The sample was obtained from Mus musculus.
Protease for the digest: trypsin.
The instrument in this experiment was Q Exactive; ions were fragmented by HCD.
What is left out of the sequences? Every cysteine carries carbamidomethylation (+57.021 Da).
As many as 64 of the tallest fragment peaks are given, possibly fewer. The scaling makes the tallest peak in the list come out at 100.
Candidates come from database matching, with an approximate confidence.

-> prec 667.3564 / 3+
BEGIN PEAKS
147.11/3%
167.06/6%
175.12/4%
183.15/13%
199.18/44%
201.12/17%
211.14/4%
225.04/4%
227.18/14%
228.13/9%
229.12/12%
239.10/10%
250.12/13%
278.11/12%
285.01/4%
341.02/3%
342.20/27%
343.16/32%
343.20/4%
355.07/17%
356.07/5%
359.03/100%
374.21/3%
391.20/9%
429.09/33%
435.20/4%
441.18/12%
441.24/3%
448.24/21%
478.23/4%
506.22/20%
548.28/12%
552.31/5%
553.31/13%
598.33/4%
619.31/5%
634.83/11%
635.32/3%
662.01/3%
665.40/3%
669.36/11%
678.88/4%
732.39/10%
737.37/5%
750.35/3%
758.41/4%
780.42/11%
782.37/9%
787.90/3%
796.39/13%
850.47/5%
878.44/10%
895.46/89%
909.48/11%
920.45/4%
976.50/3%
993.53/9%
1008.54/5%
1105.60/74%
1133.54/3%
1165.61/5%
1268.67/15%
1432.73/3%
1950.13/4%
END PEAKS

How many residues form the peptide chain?
Length: 17 residues.

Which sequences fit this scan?
IIDINYYPIPEAHLSNK 0.99

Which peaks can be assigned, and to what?
y1+ (147.11); int. PI-CO (183.15); a2+ (199.18); int. LS (201.12); int. PI (211.14); b2+ (227.18); int. IN (228.13); int. ID (229.12); int. NY-CO (250.12); int. NY (278.11); b3+ (342.20); int. DIN (343.16); int. YPI (374.21); y7-NH3++ (391.20); int. PEAH (435.20); int. NYY (441.18); y8++ (448.24); int. DINY (506.22); int. PEAHL (548.28); b5-NH3+ (552.31); y10++ (553.31); y5+ (598.33); y11++ (634.83); int. PEAHLS (635.32); y6+ (669.36); b6+ (732.39); b7-NH3+ (878.44); b7+ (895.46); y9+ (1008.54); b9+ (1105.60); y11+ (1268.67)

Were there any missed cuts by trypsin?
No site was missed.